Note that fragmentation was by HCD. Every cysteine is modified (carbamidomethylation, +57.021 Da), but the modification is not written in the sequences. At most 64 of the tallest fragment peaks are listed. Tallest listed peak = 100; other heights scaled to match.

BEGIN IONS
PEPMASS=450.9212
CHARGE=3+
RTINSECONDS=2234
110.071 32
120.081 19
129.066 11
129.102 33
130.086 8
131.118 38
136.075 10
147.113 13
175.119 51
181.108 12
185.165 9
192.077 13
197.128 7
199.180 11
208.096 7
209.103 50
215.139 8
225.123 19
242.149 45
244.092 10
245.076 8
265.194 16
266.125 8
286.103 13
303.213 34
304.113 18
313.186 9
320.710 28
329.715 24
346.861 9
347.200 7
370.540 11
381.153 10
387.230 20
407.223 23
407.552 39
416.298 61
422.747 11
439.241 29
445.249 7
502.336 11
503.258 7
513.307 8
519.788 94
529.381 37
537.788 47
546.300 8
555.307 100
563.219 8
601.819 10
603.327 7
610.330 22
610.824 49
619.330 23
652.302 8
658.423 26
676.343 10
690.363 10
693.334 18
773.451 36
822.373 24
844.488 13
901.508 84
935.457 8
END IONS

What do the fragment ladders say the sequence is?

The precursor is at m/z 450.9212, its charge is 3+, and its neutral mass is 1349.742 Da.

With water plus a proton (19.018) as the starting point, the y ladder from the C-terminus reads:
y1 175.119: +156.101 = R
y2 303.213: +128.094 = K
y3 416.298: +113.085 = L/I
y4 529.381: +113.083 = L/I
y5 658.423: +129.042 = E
y6 773.451: +115.028 = D
y7 844.488: +71.037 = A
y8 901.508: +57.020 = G
Last y ion to MH+: 449.24 = residues not identified by this step

From the N-terminus, the b series, with one proton (1.007) as its origin:
b2 242.149: +241.142 = possibly L/I + Q
b3 313.186: +71.037 = A
b? 693.334: +380.148 = residues not identified by this step
b? 822.373: +129.039 = E
b? 935.457: +113.084 = L/I
Step from the final b ion to the whole peptide (MH+ - H2O): 397.28 = residues not identified by this step

The complement of y 901.508 lies 137.06 from b 313.186: H

Putting the steps together: <241.142>AHGADELLKR. This is not a full sequence. Mass does not tell L from I, so L stands for either.

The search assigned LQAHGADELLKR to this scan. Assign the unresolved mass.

241.142 = LQ (calculated 241.143)
The whole peptide comes to 1349.742 Da, against 1349.742 measured.

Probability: 0.99
Fragment annotation: imm. H 110.071; int GA 129.066; y1 175.119; int AH-CO 181.108; int AH 209.103; b2-NH3 225.123; b2 242.149; int GAD 244.092; int DE 245.076; y4++ 265.194; int AHG 266.125; y2 303.213; b3 313.186; y5-H2O++ 320.710; y5++ 329.715; y9+++ 346.861; y10+++ 370.540; int HGAD 381.153; y6++ 387.230; y3 416.298; y7++ 422.747; precursor-NH3+++ 445.249; y9++ 519.788; y4 529.381; y10-H2O++ 546.300; y10++ 555.307; y11-H2O++ 610.330; y11-NH3++ 610.824; y11++ 619.330; y5 658.423; b7 693.334; y6 773.451; b8 822.373; y7 844.488; y8 901.508; b9 935.457